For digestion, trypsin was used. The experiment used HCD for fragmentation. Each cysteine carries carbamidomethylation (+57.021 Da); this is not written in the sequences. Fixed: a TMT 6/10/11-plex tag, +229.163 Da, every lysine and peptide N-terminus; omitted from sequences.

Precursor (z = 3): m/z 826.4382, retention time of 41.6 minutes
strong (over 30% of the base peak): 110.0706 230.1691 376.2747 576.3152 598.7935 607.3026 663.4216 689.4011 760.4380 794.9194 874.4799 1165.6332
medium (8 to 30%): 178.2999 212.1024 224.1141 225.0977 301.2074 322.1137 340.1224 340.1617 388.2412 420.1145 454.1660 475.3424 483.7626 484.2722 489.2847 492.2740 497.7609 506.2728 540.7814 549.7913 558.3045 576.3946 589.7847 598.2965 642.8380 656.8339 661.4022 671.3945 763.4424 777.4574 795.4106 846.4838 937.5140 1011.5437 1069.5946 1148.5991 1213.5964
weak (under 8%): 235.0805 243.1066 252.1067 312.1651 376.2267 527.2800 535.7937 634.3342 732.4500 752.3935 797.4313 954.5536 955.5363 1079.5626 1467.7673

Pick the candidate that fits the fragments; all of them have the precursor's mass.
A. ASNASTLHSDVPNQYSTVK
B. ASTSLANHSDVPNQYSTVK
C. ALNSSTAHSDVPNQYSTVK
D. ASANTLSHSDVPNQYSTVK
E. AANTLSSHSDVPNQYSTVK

ASTSLANHSDVPNQYSTVK (B). Series b and y, matched ions: 15 for A, 19 for B, 14 for C, 15 for D and 14 for E.

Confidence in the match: confident, 99%
Ion assignments: b10(2+) = 607.30; b7 = 874.48; y1 = 376.27; b6 = 760.44; whole tag = 230.17; y4 = 663.42; y8 = 1165.63; immonium H = 110.07; b10-17(2+) = 598.79; b5 = 689.40; b4 = 576.32; y2 = 475.34; b10-18(2+) = 598.30; int PNQ = 340.16; int PN = 212.10; b10 = 1213.60; b8(2+) = 506.27; b9(2+) = 549.79; y3 = 576.39; int HSD = 340.12; b3 = 489.28; b11(2+) = 656.83; a7 = 846.48; b4-18 = 558.30; a5 = 661.40; b1 = 301.21; y8-17 = 1148.60; y6-17 = 937.51; b9-18(2+) = 540.78; b8-17(2+) = 497.76; int NH-28 = 224.11; int NHSD = 454.17; b8 = 1011.54; int HS = 225.10; int HSD-18 = 322.11; b5-18 = 671.39; b2 = 388.24; int NH = 252.11; y6 = 954.55; int NQ = 243.11